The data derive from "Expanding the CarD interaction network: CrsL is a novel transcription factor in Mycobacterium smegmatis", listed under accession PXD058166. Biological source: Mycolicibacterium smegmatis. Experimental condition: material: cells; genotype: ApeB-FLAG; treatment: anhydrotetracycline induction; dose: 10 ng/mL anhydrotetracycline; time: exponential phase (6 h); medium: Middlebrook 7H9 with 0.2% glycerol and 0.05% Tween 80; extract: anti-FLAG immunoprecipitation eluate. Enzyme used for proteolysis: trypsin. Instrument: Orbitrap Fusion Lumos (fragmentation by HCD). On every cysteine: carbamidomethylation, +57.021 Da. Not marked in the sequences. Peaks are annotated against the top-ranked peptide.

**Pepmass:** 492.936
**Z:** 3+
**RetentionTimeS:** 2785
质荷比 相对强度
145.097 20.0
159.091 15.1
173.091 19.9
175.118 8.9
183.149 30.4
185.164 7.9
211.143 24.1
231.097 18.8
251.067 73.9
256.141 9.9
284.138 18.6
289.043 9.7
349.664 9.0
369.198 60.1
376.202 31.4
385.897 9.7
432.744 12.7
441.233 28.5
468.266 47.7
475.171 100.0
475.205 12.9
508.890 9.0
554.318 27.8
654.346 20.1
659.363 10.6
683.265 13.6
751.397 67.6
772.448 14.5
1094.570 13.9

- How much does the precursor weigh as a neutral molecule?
  Result 1475.786 Da; calc: (m/z − 1.00728) × 3.

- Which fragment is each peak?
  145.097 -> a2 | 159.091 -> imm(W) | 173.091 -> b2 | 175.118 -> y1 | 183.149 -> int(PL-CO) | 211.143 -> int(PL) | 231.097 -> int(TE) | 284.138 -> int(PW) | 369.198 -> y3 | 376.202 -> y6 2+ | 432.744 -> y7 2+ | 441.233 -> int(PLTE) | 468.266 -> y4 | 554.318 -> int(PLTEL) | 654.346 -> y5 | 751.397 -> y6 | 1094.570 -> y9

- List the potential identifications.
  ATPLTELPWVGHR
Certainty: 99%
Also possible: none found

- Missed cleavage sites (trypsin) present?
  No missed sites.

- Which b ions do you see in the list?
  b2.